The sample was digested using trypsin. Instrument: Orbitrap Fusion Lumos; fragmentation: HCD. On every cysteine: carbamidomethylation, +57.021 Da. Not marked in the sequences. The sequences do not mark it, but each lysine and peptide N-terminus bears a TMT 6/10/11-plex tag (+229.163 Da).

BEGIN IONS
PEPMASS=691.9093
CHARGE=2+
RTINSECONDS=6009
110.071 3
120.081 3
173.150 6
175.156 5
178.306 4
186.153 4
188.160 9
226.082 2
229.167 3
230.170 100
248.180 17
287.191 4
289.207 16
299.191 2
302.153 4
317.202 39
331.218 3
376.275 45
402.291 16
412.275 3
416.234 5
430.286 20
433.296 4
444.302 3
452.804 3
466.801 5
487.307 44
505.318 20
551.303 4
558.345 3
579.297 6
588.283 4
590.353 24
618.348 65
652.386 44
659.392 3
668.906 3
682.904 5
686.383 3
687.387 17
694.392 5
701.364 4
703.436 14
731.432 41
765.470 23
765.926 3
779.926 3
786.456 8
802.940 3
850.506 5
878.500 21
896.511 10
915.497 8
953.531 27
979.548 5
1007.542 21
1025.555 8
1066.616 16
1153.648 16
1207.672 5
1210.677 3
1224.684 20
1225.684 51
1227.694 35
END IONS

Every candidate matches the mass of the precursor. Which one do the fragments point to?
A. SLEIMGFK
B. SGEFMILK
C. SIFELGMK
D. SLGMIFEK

Answer: D
Matched b and y ions: 6 for A, 4 for B, 6 for C and 14 for D.

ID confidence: 99%
Matched peaks: cleaved tag = 230.170 | b(4) = 618.348 | y(1) = 376.275 | b(3) = 487.307 | y(3) = 652.386 | b(5) = 731.432 | b(1) = 317.202 | y(6) = 953.531 | a(4) = 590.353 | y(4) = 765.470 | b(6) = 878.500 | b(7) = 1007.542 | b(2) = 430.286 | y(2) = 505.318 | y(7) = 1066.616 | a(1) = 289.207 | a(2) = 402.291 | a(5) = 703.436 | y(5) = 896.511 | a(7) = 979.548 | a(6) = 850.506 | p-H2O(2+) = 682.904 | internal LGM = 302.153 | b(2)-H2O = 412.275 | imm F = 120.081